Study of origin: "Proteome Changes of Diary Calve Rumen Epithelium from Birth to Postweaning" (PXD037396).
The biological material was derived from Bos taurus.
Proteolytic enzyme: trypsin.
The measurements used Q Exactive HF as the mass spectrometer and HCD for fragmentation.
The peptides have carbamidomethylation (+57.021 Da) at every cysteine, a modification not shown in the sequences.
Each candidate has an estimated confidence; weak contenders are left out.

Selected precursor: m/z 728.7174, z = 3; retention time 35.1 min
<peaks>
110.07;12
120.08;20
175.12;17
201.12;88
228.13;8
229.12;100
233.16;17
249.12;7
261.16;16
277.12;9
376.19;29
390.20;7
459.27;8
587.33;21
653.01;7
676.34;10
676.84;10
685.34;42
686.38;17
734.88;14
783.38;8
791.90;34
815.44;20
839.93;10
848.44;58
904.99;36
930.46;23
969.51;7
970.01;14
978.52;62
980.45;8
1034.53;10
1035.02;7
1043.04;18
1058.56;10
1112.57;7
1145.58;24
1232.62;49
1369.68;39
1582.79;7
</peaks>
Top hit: VEFLLNVHSSKDEVQNAVR 99%
Precursor error: -1.4 ppm
From protein: Collagen alpha-3(VI) chain (COL6A3, E1BB91)
Residues the ladder does not order: E13-V14, N16-V18
Peak assignments: H immonium (110.07), F immonium (120.08), y1 (175.12), a2 (201.12), internal LN (228.13), b2 (229.12), internal FL-CO (233.16), internal EF-CO (249.12), internal FL (261.16), internal EF (277.12), b3 (376.19), internal EFL (390.20), y4 (459.27), y5 (587.33), y12-H2O++ (676.34), y12-H2O++ M+1 (676.84), y12++ (685.34), y13++ (734.88), y14-NH3++ (783.38), y14++ (791.90), y7 (815.44), y15-NH3++ (839.93), y15++ (848.44), y16++ (904.99), y8 (930.46), y17-H2O++ (969.51), y17-NH3++ (970.01), y17++ (978.52), y18-NH3++ (1034.53), y18++ (1043.04), y9 (1058.56), y10 (1145.58), y11 (1232.62), y12 (1369.68), y14 (1582.79)